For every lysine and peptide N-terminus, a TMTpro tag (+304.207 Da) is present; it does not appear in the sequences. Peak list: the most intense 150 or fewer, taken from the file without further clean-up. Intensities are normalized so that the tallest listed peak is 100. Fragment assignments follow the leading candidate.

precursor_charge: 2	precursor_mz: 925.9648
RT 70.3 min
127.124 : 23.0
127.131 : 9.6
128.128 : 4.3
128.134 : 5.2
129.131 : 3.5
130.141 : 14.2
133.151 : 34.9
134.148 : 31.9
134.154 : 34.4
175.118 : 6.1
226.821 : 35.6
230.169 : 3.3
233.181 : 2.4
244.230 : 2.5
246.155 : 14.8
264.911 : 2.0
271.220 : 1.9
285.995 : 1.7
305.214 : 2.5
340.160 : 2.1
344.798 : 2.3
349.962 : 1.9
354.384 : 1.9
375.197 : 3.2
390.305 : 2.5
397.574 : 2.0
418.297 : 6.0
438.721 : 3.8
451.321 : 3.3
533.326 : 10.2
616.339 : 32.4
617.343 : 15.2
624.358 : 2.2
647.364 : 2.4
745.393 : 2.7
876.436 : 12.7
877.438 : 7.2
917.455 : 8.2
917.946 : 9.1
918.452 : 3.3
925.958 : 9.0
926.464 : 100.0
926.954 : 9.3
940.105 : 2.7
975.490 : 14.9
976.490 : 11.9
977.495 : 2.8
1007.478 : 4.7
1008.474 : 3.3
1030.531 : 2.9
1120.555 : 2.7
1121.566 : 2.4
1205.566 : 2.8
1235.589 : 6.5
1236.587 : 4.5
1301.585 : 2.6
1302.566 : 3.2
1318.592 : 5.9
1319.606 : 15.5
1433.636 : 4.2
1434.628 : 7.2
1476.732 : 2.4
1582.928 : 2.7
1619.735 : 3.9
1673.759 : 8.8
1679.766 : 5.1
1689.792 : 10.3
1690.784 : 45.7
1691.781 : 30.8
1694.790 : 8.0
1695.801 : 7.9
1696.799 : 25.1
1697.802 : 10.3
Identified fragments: y1 at 175.12, y2 at 246.16, y3 at 375.20, y5 at 616.34, y8 at 975.49, y11 at 1318.59, y12 at 1433.64, b1 at 418.30, b2 at 533.33, b3 at 647.36, b5 at 876.44, b6 at 1007.48, b7 at 1120.56, b8 at 1235.59, b10 at 1476.73, y11-NH3 at 1301.59, a1 at 390.31, p-NH3^2 at 917.46, p^2 at 925.96, cleaved tag at 305.21, tag reporter at 127.12, tag reporter at 127.13, tag reporter at 128.13, tag reporter at 128.13, tag reporter at 129.13, tag reporter at 130.14, tag reporter at 133.15, tag reporter at 134.15, tag reporter at 134.15, y5 M+1 at 617.34, b5 M+1 at 877.44, y8 M+1 at 976.49, y8 M+2 at 977.50, b6 M+1 at 1008.47, b7 M+1 at 1121.57, b8 M+1 at 1236.59, y12 M+1 at 1434.63
Candidate: LDNNDMIDQLEAR, 99%
PTMs: only the fixed ones
Formula: C70[13C]7H128N20[15N]2O28S
Calculated monoisotopic mass: 1849.9165 Da
Mass error: -0.8 ppm
Cleavages seen: 10 of 12
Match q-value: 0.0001
Measured neutral mass: 1849.915 Da
Order not shown by the fragments: N4-D5, Q9-L10

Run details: The proteins were cleaved with trypsin. Acquired on Orbitrap Fusion Lumos.